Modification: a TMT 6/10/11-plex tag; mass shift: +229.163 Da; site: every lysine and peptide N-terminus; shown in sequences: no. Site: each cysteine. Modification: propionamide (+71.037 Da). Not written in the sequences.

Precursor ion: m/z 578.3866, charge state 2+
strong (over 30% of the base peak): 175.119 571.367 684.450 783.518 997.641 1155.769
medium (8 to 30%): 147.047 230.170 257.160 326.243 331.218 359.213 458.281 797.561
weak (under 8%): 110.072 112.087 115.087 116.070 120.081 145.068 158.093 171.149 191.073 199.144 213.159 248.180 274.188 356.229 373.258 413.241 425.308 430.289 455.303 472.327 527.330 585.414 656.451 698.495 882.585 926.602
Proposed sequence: EVLIVVVR - 99%
Modified residues: only the fixed ones | Chemical formula: C51[13C]4H99N12[15N]O13 | Monoisotopic mass: 1154.7590 Da | Precursor mass error: -0.3 ppm | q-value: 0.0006 | Taxon: Mus musculus | Observed mass: 1154.759 Da | Order not shown by the fragments: none
Assigned peaks: 175.119 is y1, 274.188 is y2, 373.258 is y3, 472.327 is y4, 585.414 is y5, 698.495 is y6, 797.561 is y7, 359.213 is b1, 458.281 is b2, 571.367 is b3, 684.450 is b4, 783.518 is b5, 882.585 is b6, 158.093 is y1-17, 257.160 is y2-17, 356.229 is y3-17, 455.303 is y4-17, 331.218 is a1, 430.289 is a2, 656.451 is a4, 1155.769 is parent, 171.149 is internal VV-28, 199.144 is internal VV, 213.159 is internal VL, 326.243 is internal VLI, 112.087 is immonium R-17, 230.170 is cleaved tag

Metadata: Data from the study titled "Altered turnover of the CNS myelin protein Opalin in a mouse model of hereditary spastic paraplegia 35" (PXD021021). Biological source: Mus musculus. Conditions of this sample: material: brain myelin; mixed conditions: wild type and FA2H knockout at 6, 13 and 17 months. Cleavage enzyme: trypsin. Data acquired on LTQ Orbitrap Velos. Processing: isotope clusters collapsed and converted to charge 1; other peaks left as measured.